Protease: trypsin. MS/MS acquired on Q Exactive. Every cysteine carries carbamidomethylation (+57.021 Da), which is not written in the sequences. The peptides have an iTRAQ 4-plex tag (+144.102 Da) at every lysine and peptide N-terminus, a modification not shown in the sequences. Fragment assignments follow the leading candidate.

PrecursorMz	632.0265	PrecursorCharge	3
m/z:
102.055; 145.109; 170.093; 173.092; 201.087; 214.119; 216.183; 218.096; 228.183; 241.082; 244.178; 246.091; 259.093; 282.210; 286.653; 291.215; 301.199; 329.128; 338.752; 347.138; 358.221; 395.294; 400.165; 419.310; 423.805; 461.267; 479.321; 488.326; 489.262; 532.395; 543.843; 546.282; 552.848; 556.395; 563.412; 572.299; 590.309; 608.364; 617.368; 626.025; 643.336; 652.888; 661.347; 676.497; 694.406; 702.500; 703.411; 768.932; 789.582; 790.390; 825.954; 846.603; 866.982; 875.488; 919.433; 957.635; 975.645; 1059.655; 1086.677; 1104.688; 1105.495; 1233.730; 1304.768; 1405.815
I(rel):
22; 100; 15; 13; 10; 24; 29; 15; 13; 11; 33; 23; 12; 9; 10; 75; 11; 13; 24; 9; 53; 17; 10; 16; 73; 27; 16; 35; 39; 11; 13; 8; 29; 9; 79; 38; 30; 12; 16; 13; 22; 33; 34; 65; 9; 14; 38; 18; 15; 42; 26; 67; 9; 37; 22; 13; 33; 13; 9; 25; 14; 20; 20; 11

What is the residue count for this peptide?
Residues: 13.

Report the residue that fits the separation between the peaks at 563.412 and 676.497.
For a gap of 113.085, the match is leucine or isoleucine (L/I), with residue mass 113.084.

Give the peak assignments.
291.215: y1 +K, 563.412: y2 +K, 282.210: y2++, 676.497: y3 +L, 338.752: y3++, 789.582: y4 +L, 395.294: y4++, 846.603: y5 +G, 423.805: y5++, 975.645: y6 +E, 488.326: y6++, 1104.688: y7 +E, 552.848: y7++, 1233.730: y8 +E, 617.368: y8++, 1304.768: y9 +A, 652.888: y9++, 1405.815: y10 +T, 703.411: y10++, 768.932: y11++ +M, 825.954: y12++ +N, 244.178: b1 +V, 358.221: b2 +N, 489.262: b3 +M, 590.309: b4 +T, 661.347: b5 +A, 790.390: b6 +E, 919.433: b7 +E, 1105.495: b9 +EG, 957.635: y6-H2O, 479.321: y6-H2O++, 1086.677: y7-H2O, 543.843: y7-H2O++, 608.364: y8-H2O++, 694.406: y10-H2O++, 572.299: b4-H2O, 643.336: b5-H2O, 216.183: a1, 461.267: a3, 626.025: p-H2O+++, 173.092: int. TA, 201.087: int. AE, 218.096: int. NM-CO, 241.082: int. EE-H2O, 246.091: int. NM, 259.093: int. EE, 329.128: int. NMT-H2O, 347.138: int. NMT, 556.395: int. GLLK, 102.055: Imm-E, 145.109: whole tag

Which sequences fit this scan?
1. VNMTAEEEGLLKK | very strong

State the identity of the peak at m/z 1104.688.
That's y7 at m/z 1104.688, in other words the last 7 residues (EEGLLKK), charge 1+.